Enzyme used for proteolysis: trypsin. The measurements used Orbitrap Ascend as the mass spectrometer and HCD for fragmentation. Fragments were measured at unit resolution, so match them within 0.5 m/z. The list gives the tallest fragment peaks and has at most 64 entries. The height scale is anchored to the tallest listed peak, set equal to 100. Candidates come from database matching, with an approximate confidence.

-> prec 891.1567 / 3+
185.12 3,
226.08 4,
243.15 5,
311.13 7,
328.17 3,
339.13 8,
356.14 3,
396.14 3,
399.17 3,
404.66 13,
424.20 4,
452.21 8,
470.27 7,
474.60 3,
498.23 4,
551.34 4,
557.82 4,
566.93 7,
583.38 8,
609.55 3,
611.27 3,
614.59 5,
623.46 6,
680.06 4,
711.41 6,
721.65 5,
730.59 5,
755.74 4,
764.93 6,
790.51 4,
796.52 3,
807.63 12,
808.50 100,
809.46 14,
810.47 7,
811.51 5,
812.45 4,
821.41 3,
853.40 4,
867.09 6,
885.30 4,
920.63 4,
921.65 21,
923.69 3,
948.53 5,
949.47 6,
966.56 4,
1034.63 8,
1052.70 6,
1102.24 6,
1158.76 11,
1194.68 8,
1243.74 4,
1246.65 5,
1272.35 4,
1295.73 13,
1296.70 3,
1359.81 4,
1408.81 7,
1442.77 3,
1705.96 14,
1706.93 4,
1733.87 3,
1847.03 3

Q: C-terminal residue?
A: Arginine, symbol R.

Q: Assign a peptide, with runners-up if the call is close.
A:
1. QGGLLVNFHPSILTC[Carbamidomethyl]LLPQLTSPR[Label:13C(6)15N(4)], very strong

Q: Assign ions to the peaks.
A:
185.12	y1+
470.27	y4+
583.38	y5+
711.41	y6+
808.50	y7+
404.66	y7++
921.65	y8+
1034.63	y9+
1194.68	y10+
1295.73	y11+
1408.81	y12+
1705.96	y15+
1052.70	y18++
1158.76	y20++
1243.74	y22++
1272.35	y23++
243.15	b3+
966.56	b9+
790.51	y7-H2O+
226.08	b3-NH3+
339.13	b4-NH3+
551.34	b6-NH3+
948.53	b9-H2O+
949.47	b9-NH3+
1246.65	b12-NH3+
623.46	b12-H2O++
1359.81	b13-NH3+
680.06	b13-H2O++
730.59	b14-H2O++
867.09	b16-H2O++
1847.03	b17-NH3+
923.69	b17-H2O++
452.21	b5-NH3+ or y4-H2O+
809.46	y7+ isotope
1296.70	y11+ isotope
1706.93	y15+ isotope